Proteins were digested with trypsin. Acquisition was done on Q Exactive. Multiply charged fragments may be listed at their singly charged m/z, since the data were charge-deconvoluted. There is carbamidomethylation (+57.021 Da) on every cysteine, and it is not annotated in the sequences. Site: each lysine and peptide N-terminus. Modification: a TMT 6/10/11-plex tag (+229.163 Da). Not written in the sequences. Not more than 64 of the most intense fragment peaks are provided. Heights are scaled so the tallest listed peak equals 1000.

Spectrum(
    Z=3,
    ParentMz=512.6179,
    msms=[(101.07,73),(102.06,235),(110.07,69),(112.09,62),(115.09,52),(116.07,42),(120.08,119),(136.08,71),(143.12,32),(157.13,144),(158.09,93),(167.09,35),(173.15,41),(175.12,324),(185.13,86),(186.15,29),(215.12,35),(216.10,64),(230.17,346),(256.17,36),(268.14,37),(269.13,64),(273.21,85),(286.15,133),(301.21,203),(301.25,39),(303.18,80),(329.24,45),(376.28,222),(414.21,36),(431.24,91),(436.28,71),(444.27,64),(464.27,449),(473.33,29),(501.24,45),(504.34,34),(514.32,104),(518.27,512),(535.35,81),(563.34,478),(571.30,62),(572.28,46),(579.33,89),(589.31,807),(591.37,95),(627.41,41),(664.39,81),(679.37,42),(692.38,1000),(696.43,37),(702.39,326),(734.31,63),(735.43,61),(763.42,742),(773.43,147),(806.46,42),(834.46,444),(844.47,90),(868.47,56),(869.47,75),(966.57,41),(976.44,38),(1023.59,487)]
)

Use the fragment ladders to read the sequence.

The uncharged mass of the precursor at m/z 512.6179 (3+) is 1534.832 Da.

y series, C-terminal residue first, counted from water plus a proton (19.018):
y1 175.12: +156.10 = R
y2 303.18: +128.06 = Q
y3 431.24: +128.06 = Q
y4 518.27: +87.03 = S
y5 589.31: +71.04 = A
y6 702.39: +113.08 = L/I
y7 773.43: +71.04 = A
y8 844.47: +71.04 = A
Step from the final y ion to the whole peptide (MH+): 691.37 = residues left unassigned

b ions read from the N-terminal end; the starting point is a proton (1.007):
b1 301.21: +300.20 = A with the terminal +229.16
b2 464.27: +163.06 = Y
b3 563.34: +99.07 = V
b4 692.38: +129.04 = E
b5 763.42: +71.04 = A
b6 834.46: +71.04 = A

Peptide match AYVEAALASQQR; calc. mass 1534.831 Da. These steps cannot tell L from I.

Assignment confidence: 99%
Explained peaks: 101.07 = imm(Q); 102.06 = imm(E); 112.09 = imm(R-NH3); 136.08 = imm(Y); 157.13 = AL-CO internal; 158.09 = y1-NH3; 175.12 = y1; 185.13 = AL internal; 216.10 = SQ internal; 230.17 = whole tag; 256.17 = AAL internal; 273.21 = a1; 286.15 = y2-NH3; 301.21 = b1; 303.18 = y2; 414.21 = y3-NH3; 431.24 = y3; 436.28 = a2; 464.27 = b2; 501.24 = y4-NH3; 518.27 = y4; 535.35 = a3; 563.34 = b3; 571.30 = y5-H2O; 572.28 = y5-NH3; 589.31 = y5; 664.39 = a4; 692.38 = b4; 702.39 = y6; 735.43 = a5; 763.42 = b5; 773.43 = y7; 806.46 = a6; 834.46 = b6; 844.47 = y8